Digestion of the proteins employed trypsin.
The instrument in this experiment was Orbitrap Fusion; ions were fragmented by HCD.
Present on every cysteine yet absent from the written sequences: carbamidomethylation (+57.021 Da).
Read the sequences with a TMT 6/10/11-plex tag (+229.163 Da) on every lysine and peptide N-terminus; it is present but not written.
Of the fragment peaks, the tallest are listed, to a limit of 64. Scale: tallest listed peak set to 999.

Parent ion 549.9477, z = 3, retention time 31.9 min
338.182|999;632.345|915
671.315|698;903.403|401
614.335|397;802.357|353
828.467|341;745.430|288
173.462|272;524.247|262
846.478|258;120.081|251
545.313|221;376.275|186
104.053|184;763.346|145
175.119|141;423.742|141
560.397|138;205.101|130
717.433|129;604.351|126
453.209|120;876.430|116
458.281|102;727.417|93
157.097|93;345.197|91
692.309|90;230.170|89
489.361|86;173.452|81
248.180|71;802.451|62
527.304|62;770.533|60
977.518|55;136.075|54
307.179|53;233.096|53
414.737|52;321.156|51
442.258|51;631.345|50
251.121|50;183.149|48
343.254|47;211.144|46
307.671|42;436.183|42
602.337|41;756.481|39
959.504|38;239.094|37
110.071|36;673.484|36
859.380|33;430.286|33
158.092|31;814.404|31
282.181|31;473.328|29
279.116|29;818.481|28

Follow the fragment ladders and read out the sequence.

The precursor at m/z 549.9477, charge 3+, has a neutral mass of 1646.821 Da.

The y-ion series, read from the C-terminus, with a start of 19.018 (water plus a proton):
y1 175.119: +156.101 = R
y2 338.182: +163.063 = Y
y3 453.209: +115.027 = D
y4 524.247: +71.038 = A
y5 671.315: +147.068 = F
y6 802.357: +131.042 = M
y7 903.403: +101.046 = T
End of the y ladder to MH+: 744.43 = an unresolved gap

With a proton (1.007) as the starting point, the b ladder from the N-terminus reads:
b1 345.197: +344.190 = D with the terminal +229.16
b2 458.281: +113.084 = L/I
b3 545.313: +87.032 = S
b4 632.345: +87.032 = S
b5 745.430: +113.085 = L/I
b6 846.478: +101.048 = T
b7 977.518: +131.040 = M

DISSITMFADYR matches; calculated mass 1646.818 Da. Telling L from I takes more than these masses.

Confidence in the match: 0.99
Fragment assignments:
104.053	imm(M)
120.081	imm(F)
136.075	imm(Y)
158.092	y1-NH3
175.119	y1
205.101	TM-CO internal
230.170	whole tag
233.096	TM internal
251.121	MF-CO internal
279.116	MF internal
321.156	y2-NH3
338.182	y2
345.197	b1
430.286	a2
436.183	y3-NH3
453.209	y3
458.281	b2
524.247	y4
527.304	b3-H2O
545.313	b3
604.351	a4
614.335	b4-H2O
632.345	b4
671.315	y5
717.433	a5
727.417	b5-H2O
745.430	b5
802.357	y6
818.481	a6
828.467	b6-H2O
846.478	b6
903.403	y7
959.504	b7-H2O
977.518	b7